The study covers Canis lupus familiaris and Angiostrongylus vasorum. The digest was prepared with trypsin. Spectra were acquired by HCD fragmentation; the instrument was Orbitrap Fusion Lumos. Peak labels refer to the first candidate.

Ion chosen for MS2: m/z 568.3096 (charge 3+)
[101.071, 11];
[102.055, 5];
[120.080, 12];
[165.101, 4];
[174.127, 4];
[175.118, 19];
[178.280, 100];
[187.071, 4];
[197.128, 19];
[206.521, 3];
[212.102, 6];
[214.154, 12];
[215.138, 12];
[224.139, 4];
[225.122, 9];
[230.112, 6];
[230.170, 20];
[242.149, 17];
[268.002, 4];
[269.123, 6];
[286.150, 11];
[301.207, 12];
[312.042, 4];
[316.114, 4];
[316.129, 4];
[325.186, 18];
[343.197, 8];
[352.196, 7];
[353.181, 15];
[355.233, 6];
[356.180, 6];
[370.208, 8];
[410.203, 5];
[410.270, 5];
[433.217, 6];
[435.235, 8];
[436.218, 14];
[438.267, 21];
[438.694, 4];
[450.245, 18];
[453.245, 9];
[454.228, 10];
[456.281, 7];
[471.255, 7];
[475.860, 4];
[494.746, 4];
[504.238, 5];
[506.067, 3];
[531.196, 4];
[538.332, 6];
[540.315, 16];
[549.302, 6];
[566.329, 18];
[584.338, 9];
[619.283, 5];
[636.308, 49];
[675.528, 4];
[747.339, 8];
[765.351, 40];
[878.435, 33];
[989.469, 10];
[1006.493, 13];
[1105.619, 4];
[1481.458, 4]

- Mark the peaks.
  a1 = 101.071; imm(E) = 102.055; imm(F) = 120.080; y1 = 175.118; int(EG) = 187.071; int(TL-H2O) = 197.128; int(QT-H2O) = 212.102; a2 = 214.154; int(TL) = 215.138; b2-H2O = 224.139; b2-NH3 = 225.122; int(QT) = 230.112; b2 = 242.149; y2-NH3 = 286.150; int(EGE) = 316.114; int(LQT-H2O) = 325.186; int(LQT) = 343.197; b3-H2O = 352.196; b3-NH3 = 353.181; int(LIQ) = 355.233; b3 = 370.208; y3-NH3 = 433.217; y3 = 450.245; b4-H2O = 453.245; b4-NH3 = 454.228; int(LQTL) = 456.281; b4 = 471.255; y8-H2O++ = 494.746; b5-H2O = 566.329; b5 = 584.338; y5-NH3 = 619.283; y5 = 636.308; y6-H2O = 747.339; y6 = 765.351; y7 = 878.435; y8-NH3 = 989.469; y8 = 1006.493

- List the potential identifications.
  QLQTLIQLEGEFQR
Probability: 99%
Also possible: none found